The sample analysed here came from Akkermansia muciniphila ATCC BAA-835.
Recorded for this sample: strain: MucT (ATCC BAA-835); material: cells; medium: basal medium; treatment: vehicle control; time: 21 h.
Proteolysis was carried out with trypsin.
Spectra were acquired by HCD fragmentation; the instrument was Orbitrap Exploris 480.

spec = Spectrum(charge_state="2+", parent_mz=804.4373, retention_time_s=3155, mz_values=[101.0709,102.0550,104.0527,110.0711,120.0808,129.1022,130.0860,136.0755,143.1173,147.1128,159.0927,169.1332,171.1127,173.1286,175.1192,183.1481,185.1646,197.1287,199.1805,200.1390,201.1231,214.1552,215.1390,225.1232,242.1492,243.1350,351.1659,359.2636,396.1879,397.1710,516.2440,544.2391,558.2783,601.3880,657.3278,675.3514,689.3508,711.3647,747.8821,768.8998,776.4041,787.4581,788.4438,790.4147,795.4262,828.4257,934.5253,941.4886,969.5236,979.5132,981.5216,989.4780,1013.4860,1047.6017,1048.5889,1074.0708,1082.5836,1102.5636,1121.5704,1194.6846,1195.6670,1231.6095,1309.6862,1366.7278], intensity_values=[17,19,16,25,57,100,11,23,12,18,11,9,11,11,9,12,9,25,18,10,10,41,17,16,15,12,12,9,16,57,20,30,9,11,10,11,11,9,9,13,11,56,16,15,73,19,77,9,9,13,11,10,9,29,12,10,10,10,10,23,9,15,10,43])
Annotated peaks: 147.1128 = y1+ | 359.2636 = y3+ | 601.3880 = y5+ | 787.4581 = y7+ | 934.5253 = y8+ | 1047.6017 = y9+ | 1194.6846 = y10+ | 1309.6862 = y11+ | 1366.7278 = y12+ | 242.1492 = b2+ | 129.1022 = y1-H2O+ | 130.0860 = y1-NH3+ | 675.3514 = y12-NH3++ | 225.1232 = b2-NH3+ | 396.1879 = b4-H2O+ | 397.1710 = b4-NH3+ | 544.2391 = b5-NH3+ | 657.3278 = b6-NH3+ | 989.4780 = b9-H2O+ | 1102.5636 = b10-H2O+ | 1231.6095 = b11-H2O+ | 101.0709 = a1+ | 214.1552 = a2+ | 795.4262 = p-H2O++ | 143.1173 = int(LG-CO) | 171.1127 = int(LG) | 215.1390 = int(EL-CO) | 243.1350 = int(EL) | 102.0550 = immonium E | 120.0808 = immonium F
Match: QLGDFLFGELELVK
Probability: 99%
Could also be: none
Calculated mass: 1606.8607 Da; Mass error: -0.4 ppm; Explained intensity: 66%; Cleavages seen: 9 of 13; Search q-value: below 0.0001; From protein: DNA polymerase I (polA, B2UNN5); Position in protein: 601-614